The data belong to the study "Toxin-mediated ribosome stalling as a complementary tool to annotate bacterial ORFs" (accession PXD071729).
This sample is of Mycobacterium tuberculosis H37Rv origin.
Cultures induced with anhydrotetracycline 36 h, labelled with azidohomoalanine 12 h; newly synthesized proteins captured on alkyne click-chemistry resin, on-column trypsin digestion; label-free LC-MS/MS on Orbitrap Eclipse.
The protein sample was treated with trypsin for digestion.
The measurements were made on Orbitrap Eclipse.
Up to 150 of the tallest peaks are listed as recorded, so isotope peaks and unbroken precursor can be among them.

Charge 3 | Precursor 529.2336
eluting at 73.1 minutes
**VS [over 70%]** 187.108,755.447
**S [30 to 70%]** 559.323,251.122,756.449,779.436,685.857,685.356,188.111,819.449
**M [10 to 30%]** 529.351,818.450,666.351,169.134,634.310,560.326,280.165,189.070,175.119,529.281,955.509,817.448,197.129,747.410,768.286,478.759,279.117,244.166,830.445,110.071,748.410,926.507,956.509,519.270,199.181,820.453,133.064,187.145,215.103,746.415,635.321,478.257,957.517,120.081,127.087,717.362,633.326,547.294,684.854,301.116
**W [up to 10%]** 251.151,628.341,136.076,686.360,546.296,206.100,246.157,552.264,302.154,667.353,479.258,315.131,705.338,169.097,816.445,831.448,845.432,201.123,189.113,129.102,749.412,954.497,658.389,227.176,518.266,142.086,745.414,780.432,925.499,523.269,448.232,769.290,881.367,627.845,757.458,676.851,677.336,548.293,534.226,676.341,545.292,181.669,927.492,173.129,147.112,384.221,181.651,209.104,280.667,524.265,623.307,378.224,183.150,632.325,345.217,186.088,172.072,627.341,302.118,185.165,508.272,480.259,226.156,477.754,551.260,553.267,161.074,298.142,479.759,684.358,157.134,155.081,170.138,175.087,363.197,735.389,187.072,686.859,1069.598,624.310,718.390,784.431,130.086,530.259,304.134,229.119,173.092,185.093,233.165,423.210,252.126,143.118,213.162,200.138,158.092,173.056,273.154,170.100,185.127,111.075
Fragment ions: y1 175.119, y2 246.157, y3 448.232, y4 519.270, y6 705.338, b2 187.072, b7 768.286, b8 881.367, b10++ 534.226, y1-NH3 158.092, imm. H 110.071, imm. H iso1 111.075, b7 iso1 769.290
Peptide matches:
  ADDHDVDLADAW[Oxidation]AR: 40%
  other: 60%